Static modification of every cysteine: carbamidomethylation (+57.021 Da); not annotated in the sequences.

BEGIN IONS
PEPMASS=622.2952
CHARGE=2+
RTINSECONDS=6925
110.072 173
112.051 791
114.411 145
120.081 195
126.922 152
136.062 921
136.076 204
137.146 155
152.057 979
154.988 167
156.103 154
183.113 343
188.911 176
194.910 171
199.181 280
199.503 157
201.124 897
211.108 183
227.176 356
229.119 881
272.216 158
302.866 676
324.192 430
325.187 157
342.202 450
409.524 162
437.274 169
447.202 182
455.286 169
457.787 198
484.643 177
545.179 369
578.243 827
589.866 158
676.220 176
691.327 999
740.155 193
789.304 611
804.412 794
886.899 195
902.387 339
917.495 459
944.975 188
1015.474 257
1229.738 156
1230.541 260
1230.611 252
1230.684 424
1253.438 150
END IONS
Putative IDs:
1. EVLLLMS(ph)ACK (99%)
Formula: C50H91N12O18PS2 | Calculated mass: 1242.5753 Da | Share of listed intensity explained: 51% | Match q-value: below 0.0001 | Protein match: Synaptoporin (SYNPR, Q8TBG9) | Protein's organism: Homo sapiens | Precursor neutral mass: 1242.576 Da | Order taken from the database: E1-V2, S7-K10
Assignments: internal-LL-CO (199.18), a2 (201.12), b2-H2O (211.11), internal-LL (227.18), b2 (229.12), b3-H2O (324.19), b3 (342.20), b4-H2O (437.27), y4-H3PO4 (447.20), b4 (455.29), y4 (545.18), y5-H3PO4 (578.24), y5 (676.22), y6-H3PO4 (691.33), y6 (789.30), y7-H3PO4 (804.41), y7 (902.39), y8-H3PO4 (917.50), y8 (1015.47)

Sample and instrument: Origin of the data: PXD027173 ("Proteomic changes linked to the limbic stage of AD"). Sample from Homo sapiens. The sample: material: brain tissue, entorhinal cortex; clinical group: Alzheimer's disease (Braak stage III-IV); extract: Fe(III)-IMAC phosphopeptide enrichment. Enzyme: trypsin. Instrument and fragmentation method: Q Exactive HF, HCD.